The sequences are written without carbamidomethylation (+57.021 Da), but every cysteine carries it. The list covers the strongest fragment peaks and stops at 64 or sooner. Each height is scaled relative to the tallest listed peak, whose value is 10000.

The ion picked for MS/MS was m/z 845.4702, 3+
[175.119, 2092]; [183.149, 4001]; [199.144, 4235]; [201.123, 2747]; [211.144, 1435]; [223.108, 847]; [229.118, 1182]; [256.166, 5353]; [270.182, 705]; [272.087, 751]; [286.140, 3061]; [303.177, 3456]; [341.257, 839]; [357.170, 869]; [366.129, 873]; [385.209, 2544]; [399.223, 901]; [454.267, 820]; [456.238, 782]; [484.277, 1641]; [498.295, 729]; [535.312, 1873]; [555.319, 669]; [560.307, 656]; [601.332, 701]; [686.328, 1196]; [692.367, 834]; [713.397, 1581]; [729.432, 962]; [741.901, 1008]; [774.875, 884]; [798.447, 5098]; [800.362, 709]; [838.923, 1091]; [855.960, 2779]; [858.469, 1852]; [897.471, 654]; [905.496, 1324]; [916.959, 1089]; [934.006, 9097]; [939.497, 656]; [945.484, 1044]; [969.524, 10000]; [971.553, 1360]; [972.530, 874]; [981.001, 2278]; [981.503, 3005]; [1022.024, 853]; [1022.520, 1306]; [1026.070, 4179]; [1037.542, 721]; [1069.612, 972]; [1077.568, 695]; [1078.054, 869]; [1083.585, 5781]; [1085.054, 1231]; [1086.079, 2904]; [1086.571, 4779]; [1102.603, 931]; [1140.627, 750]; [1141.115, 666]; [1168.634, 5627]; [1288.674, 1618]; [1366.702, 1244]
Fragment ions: 175.119: y1+, 303.177: y2+, 713.397: y6+, 1069.612: y9+, 535.312: y9++, 692.367: y12++, 741.901: y13++, 798.447: y14++, 855.960: y15++, 905.496: y16++, 934.006: y17++, 969.524: y18++, 1026.070: y19++, 1083.585: y20++, 1168.634: y22++, 199.144: b2+, 256.166: b3+, 484.277: b5+, 1366.702: y12-NH3+, 183.149: int PL-CO, 201.123: int IS, 211.144: int PL, 229.118: int LD, 270.182: int VGL, 286.140: int GLD, 385.209: int VGLD, 399.223: int GLDI
Peptide call: VVGLDIAGVDLVAQDISRPLAEQR
Confidence in the match: very high, 99%
Chemical formula: C110H188N32O36 | Calculated monoisotopic mass: 2533.3864 Da | Share of listed intensity explained: 66% | Bond coverage: 15 of 23 | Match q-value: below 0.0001 | Protein match: Cyanophycin synthetase (cphA2, Q1LQI6) | Residues: 416-439 | Protein's organism: Cupriavidus metallidurans

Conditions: Derived from Cupriavidus metallidurans CH34. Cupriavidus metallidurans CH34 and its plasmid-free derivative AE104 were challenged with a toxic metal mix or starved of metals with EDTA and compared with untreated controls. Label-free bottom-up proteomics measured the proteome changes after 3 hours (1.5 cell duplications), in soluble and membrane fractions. Experimental condition: medium: Tris-buffered mineral salt medium with sodium gluconate. Digestion protease: trypsin. The spectra come from Orbitrap Exploris 480, and fragmentation was by HCD.